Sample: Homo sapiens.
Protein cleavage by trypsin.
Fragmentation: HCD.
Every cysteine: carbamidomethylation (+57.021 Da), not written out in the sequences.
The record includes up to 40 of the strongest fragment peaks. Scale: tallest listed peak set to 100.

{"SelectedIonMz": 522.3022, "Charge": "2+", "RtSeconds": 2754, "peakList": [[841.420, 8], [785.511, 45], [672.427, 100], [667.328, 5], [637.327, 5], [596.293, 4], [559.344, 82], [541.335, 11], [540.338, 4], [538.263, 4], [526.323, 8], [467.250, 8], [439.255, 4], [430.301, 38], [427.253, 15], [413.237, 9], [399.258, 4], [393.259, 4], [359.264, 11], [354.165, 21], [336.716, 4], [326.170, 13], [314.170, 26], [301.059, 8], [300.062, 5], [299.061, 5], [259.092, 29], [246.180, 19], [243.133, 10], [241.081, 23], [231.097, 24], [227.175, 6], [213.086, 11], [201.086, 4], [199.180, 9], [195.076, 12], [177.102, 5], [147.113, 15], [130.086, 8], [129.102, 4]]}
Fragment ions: y(6) 672.427, y(5) 559.344, y(7) 785.511, y(4) 430.301, b(2) 259.092, int. LEA 314.170, a(2) 231.097, b(2)-H2O 241.081, b(3)-H2O 354.165, y(2) 246.180, int. ILEA 427.253, y(1) 147.113, y(5)-H2O 541.335, y(3) 359.264, int. EI 243.133, int. IL-CO 199.180, int. EALV 413.237, y(1)-NH3 130.086, b(4)-H2O 467.250, int. IL 227.175, b(6)-H2O 667.328, y(1)-H2O 129.102, b(5)-H2O 596.293, y(6)^2 336.716, int. EA 201.086, y(7)^2 393.259
Peptide matches:
#1 EEILEALVK - 0.99
Chemical formula: C47H82N10O16 | Calculated mass: 1042.5910 Da | Intensity explained: 85% | Source protein: Tetratricopeptide repeat protein 23-like (TTC23L, Q6PF05) | Location: 157-165 | Organism: Homo sapiens | Neutral mass: 1042.590 Da | Order not shown by the fragments: none